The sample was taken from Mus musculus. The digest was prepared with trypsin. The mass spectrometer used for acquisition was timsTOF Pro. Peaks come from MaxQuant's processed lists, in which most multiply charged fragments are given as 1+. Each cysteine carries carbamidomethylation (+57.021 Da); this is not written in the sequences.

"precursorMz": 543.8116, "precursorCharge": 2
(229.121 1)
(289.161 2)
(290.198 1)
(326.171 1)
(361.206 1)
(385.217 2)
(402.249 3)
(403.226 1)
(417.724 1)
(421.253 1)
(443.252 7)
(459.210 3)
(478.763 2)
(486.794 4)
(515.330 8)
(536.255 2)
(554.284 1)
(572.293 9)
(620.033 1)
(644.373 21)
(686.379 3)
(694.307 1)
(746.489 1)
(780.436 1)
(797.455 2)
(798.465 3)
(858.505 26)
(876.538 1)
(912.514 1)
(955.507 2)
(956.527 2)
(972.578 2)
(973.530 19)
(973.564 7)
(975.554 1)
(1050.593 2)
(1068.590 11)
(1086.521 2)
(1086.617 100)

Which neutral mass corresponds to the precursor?
From (m/z − 1.00728) × 2 we get 1085.609 Da.

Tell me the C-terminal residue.
The residue is arginine (R).

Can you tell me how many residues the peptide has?
Residues: 8.

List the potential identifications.
IDK(hib)ELINR - 90%

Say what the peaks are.
229.121 b2, 289.161 y2, 385.217 y3-17, 402.249 y3, 443.252 b3, 459.210 internal-DK(hib)E, 478.763 y7-17(2+), 515.330 y4, 554.284 b4-18, 572.293 b4, 644.373 y5, 798.465 b6, 858.505 y6, 912.514 b7, 955.507 y7-18, 973.530 y7, 1086.617 p

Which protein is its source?
Tryptophan--tRNA ligase, cytoplasmic (Wars1, P32921), residues 116 to 123.